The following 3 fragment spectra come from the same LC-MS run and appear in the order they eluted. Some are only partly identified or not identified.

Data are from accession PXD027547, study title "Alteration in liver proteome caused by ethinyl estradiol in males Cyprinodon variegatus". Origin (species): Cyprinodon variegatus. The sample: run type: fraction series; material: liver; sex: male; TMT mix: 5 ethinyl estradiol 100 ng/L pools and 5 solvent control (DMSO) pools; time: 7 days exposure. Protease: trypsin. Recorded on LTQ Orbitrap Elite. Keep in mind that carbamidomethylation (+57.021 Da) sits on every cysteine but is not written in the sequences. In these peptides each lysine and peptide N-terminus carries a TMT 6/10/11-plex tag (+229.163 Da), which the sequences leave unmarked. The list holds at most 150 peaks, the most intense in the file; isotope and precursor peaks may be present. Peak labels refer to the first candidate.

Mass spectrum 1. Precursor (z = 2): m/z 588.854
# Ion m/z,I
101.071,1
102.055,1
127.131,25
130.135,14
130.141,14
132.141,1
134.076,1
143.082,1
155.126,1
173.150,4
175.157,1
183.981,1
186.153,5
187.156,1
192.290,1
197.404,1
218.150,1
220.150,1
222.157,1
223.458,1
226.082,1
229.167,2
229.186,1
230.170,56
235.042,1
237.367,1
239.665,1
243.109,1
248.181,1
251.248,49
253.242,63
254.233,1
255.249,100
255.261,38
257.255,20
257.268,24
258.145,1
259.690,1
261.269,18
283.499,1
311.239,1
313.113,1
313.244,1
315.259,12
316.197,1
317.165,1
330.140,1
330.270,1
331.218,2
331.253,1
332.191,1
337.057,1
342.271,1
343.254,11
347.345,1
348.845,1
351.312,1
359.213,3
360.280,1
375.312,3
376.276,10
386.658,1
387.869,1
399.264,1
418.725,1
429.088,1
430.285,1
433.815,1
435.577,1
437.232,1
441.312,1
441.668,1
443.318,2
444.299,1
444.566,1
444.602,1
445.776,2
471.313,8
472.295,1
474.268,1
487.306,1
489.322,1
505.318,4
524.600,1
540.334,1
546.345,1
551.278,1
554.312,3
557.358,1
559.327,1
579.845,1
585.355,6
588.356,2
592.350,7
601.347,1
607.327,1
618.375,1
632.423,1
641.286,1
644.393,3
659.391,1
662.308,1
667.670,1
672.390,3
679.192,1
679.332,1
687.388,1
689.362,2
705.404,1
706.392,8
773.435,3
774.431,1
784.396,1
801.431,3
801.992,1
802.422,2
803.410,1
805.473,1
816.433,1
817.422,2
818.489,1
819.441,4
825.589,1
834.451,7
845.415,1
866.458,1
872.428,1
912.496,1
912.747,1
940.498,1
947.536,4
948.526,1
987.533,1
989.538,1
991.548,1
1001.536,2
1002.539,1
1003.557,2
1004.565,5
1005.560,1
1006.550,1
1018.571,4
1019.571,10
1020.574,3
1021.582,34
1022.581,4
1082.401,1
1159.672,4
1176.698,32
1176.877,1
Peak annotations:
ion	m/z
y1	376.276
y2	505.318
y3	592.350
y5	706.392
y6	834.451
b1	343.254
b2	471.313
b4	585.355
b5	672.390
b6	801.431
y2-H2O	487.306
y5-NH3	689.362
y6-NH3	817.422
a1	315.259
a2	443.318
a4	557.358
a5	644.393
a6	773.435
precursor-H2O^2	579.845
precursor	1176.698
immonium Q	101.071
immonium E	102.055
whole tag	230.170
reporter ion	127.131
reporter ion	130.135
reporter ion	130.141
Top hit: LQGGSEK
Confidence: 60%

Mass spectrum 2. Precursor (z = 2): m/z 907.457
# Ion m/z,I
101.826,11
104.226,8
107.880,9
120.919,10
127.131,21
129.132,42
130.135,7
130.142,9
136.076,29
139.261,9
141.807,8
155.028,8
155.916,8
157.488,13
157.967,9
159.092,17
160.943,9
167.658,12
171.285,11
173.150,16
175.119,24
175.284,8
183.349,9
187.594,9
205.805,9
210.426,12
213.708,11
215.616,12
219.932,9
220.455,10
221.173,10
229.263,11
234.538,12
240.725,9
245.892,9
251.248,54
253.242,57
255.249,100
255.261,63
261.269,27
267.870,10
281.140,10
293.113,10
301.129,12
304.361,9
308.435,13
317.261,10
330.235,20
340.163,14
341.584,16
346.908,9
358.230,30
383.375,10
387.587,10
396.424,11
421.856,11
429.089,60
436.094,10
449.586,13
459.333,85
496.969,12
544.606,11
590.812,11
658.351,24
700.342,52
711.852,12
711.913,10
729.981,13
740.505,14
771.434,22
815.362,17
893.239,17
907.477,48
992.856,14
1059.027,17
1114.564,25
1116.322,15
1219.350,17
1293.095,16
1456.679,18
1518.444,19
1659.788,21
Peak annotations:
ion	m/z
y1	175.119
y5	700.342
y6	815.362
y12	1456.679
b1	358.230
b4	658.351
b5	771.434
b8	1114.564
a1	330.235
immonium Y	136.076
immonium W	159.092
reporter ion	127.131
reporter ion	129.132
reporter ion	130.135
reporter ion	130.142
Top hit: QWGGLVEDYYAQR
Confidence: 80%

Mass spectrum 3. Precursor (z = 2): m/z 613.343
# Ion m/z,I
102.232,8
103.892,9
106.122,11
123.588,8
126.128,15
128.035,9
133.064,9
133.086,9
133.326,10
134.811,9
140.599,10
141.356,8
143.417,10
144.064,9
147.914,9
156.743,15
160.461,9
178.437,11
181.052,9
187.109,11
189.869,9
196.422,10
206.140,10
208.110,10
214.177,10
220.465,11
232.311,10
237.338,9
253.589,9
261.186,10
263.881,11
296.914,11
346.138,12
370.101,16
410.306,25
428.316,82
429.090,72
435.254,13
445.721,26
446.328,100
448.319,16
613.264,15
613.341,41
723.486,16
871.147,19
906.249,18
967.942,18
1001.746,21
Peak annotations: -
Top hit: unknown